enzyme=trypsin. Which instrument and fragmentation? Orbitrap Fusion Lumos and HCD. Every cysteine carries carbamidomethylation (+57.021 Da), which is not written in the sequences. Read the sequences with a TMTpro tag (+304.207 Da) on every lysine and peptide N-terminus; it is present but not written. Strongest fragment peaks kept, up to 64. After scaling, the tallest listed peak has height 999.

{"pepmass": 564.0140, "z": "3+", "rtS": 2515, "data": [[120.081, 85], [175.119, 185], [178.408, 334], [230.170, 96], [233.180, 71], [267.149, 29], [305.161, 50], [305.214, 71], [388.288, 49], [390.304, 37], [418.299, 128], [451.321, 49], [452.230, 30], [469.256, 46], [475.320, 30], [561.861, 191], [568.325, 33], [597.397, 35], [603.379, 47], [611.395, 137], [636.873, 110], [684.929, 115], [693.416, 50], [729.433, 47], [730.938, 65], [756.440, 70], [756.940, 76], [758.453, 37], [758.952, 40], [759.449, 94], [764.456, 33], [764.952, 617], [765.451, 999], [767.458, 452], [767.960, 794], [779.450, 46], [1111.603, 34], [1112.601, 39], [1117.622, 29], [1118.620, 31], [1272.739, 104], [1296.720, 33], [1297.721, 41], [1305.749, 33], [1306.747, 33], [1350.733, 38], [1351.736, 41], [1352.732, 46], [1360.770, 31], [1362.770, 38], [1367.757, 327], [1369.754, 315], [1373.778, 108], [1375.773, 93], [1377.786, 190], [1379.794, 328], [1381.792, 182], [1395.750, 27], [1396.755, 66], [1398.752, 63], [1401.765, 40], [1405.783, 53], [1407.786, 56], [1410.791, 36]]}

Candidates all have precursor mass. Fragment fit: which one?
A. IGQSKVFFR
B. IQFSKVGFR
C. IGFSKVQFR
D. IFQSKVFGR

The answer is A. The counts of b and y ions that match are 11 for A, 7 for B, 7 for C and 6 for D.

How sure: near certain
Annotation:
imm. F: 120.081
y1: 175.119
y2-NH3: 305.161
intact tag: 305.214
a1: 390.304
b1: 418.299
y3-NH3: 452.230
y3: 469.256
b2: 475.320
b5++: 561.861
y4: 568.325
b3: 603.379
b6++: 611.395
y8++: 636.873
b7++: 684.929
y8: 1272.739